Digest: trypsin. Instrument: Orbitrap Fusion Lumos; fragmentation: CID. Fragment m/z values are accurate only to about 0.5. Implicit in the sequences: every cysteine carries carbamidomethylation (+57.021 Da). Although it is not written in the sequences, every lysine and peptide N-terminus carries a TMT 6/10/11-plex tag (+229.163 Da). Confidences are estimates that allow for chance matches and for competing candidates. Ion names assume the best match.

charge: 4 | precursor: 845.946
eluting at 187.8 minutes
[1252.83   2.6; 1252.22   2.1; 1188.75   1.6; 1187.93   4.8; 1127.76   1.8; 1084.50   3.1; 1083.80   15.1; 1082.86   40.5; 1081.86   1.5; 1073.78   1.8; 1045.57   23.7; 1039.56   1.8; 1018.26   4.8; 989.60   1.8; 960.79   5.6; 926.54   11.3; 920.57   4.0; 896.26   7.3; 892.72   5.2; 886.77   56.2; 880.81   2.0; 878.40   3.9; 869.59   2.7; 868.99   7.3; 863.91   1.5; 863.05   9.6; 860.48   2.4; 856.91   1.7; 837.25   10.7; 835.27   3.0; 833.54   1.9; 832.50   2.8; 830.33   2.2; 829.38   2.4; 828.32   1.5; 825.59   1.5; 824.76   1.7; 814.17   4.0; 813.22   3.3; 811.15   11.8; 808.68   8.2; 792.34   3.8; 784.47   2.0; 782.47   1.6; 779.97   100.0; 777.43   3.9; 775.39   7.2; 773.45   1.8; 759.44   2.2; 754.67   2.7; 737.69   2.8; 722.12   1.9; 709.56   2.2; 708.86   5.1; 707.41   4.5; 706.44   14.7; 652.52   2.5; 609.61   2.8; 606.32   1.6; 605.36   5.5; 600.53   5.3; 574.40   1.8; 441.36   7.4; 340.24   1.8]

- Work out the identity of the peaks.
  1082.86,b16 2+
1045.57,b23 3+
706.44,y4
811.15,b11 2+
896.26,b13 2+
960.79,b14 2+
605.36,y3
708.86,b9 2+
1018.26,b15 2+
707.41,y4 isotope
777.43,y5
878.40,y6
652.52,b8 2+
860.48,y6-H2O
759.44,y5-H2O
1252.22,b19 2+
606.32,y3 isotope

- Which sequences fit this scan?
  QSEGLSDKLGFGLEDEPLETATKDN [0.99]